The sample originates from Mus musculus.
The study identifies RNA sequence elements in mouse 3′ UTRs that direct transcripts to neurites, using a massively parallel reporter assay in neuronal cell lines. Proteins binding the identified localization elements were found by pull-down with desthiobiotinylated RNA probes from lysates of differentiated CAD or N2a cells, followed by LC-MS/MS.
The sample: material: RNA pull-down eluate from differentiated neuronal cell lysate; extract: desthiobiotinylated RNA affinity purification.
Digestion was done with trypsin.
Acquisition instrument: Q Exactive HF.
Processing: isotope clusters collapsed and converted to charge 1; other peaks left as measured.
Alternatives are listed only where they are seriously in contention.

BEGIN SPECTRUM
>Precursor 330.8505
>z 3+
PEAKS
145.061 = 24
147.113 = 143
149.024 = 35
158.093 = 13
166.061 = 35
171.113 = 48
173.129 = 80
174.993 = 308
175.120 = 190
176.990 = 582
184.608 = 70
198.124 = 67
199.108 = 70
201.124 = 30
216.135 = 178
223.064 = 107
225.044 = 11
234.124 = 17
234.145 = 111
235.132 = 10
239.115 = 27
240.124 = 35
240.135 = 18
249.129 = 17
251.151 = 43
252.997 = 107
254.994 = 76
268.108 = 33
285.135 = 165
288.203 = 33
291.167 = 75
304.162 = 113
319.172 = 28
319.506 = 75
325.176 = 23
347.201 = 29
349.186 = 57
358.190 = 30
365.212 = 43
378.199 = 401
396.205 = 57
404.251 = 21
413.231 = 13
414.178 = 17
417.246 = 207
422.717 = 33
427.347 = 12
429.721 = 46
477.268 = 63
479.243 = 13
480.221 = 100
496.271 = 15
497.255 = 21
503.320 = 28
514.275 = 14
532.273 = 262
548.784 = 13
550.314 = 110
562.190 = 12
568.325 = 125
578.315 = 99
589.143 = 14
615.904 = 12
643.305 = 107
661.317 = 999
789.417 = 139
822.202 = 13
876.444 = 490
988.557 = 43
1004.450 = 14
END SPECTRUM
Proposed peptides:
#1 KFHTVSGSK, secure
PTMs: none; Chemical formula: C44H71N13O13; Calculated mass: 989.5294 Da; Mass error: +0.2 ppm; Matched intensity: 20%; Species: Mus musculus; Measured neutral mass: 989.530 Da
Peaks accounted for: {"147.11": "y1", "234.15": "y2", "291.17": "y3", "378.20": "y4", "477.27": "y5", "578.32": "y6", "358.19": "y7 2+", "413.23": "b3", "514.28": "b4", "422.72": "b8 2+", "216.14": "y2-H2O", "349.19": "y7-H2O 2+", "396.21": "b3-NH3", "496.27": "b4-H2O", "497.26": "b4-NH3", "249.13": "b4-NH3 2+", "325.18": "precursor-NH3 3+"}